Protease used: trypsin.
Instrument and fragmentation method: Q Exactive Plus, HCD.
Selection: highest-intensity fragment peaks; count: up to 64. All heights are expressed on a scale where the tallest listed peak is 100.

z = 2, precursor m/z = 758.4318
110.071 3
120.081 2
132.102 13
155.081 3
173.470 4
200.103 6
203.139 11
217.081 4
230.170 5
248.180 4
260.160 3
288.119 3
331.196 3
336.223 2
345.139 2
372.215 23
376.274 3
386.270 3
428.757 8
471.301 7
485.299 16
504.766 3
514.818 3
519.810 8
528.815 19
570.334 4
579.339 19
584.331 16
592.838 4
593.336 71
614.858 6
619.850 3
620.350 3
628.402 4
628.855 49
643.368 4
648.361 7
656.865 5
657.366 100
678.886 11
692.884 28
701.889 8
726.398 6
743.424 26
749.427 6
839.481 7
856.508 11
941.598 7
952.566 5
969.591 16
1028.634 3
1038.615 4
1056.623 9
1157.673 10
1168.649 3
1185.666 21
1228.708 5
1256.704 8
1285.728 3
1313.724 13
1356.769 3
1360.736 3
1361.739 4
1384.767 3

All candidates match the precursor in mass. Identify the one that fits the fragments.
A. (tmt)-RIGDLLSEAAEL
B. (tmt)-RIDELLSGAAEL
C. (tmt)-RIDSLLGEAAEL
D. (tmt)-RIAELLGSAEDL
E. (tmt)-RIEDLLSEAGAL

E, namely (tmt)-RIEDLLSEAGAL.

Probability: 0.99
Annotation: y1 132.102; internal AGA 200.103; y2 203.139; internal SE 217.081; whole tag 230.170; y3 260.160; internal SEA 288.119; y4 331.196; internal SEAG 345.139; b1 386.270; b6++ 485.299; b7-H2O++ 519.810; b7++ 528.815; b8-H2O++ 584.331; b8++ 593.336; b9-H2O++ 619.850; b9-H2O++ 13C 620.350; b3 628.402; b9++ 628.855; b10-H2O++ 648.361; b10++ 657.366; b11++ 692.884; b4-NH3 726.398; b4 743.424; precursor-H2O++ 749.427; b5-NH3 839.481; b5 856.508; a6 941.598; b6-NH3 952.566; b6 969.591; a7 1028.634; b7-H2O 1038.615; b7 1056.623; a8 1157.673; b8-NH3 1168.649; b8 1185.666; a9 1228.708; b9 1256.704; a10 1285.728; b10 1313.724; a11 1356.769; b11 1384.767